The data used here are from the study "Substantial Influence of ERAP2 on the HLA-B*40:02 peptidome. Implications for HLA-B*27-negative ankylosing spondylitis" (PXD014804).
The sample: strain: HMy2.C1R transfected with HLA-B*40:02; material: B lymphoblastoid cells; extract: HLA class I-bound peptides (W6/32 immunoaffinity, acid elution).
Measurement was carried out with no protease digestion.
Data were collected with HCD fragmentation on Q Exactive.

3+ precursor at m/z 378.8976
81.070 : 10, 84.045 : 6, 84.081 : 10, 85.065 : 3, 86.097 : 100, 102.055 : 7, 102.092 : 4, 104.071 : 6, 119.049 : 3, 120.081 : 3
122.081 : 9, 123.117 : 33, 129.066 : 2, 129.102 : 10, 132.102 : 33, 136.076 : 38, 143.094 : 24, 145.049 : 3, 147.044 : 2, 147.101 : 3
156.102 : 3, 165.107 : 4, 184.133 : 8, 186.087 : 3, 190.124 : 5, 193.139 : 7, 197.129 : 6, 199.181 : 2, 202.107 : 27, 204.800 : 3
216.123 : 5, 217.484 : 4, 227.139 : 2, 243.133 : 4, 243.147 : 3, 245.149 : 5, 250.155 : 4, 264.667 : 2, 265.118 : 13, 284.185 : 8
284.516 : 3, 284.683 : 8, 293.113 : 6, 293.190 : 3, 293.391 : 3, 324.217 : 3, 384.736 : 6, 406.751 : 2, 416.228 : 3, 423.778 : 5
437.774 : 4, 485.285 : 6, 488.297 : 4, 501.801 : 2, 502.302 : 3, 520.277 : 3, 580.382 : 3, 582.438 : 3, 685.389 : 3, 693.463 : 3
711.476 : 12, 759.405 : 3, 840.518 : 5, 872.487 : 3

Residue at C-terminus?
Leucine or isoleucine (L/I).

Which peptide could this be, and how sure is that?
YEKVKLLEI
How sure: 95%
Other possibilities: n/a

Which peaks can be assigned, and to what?
86.10 (imm. L/I), 136.08 (imm. Y), 132.10 (y1), 265.12 (a2), 84.08 (imm. K-NH3), 102.06 (imm. E), 293.11 (b2), 84.05 (imm. E-H2O), 437.77 (b7++), 243.13 (y2-H2O), 520.28 (b4)

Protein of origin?
Pre-mRNA-splicing factor SYF2 (SYF2, O95926), residues 95 to 103.

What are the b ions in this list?
b2, b4 and b7.

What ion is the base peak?
That peak, m/z 86.097, is imm. L/I: the immonium ion of leucine or isoleucine.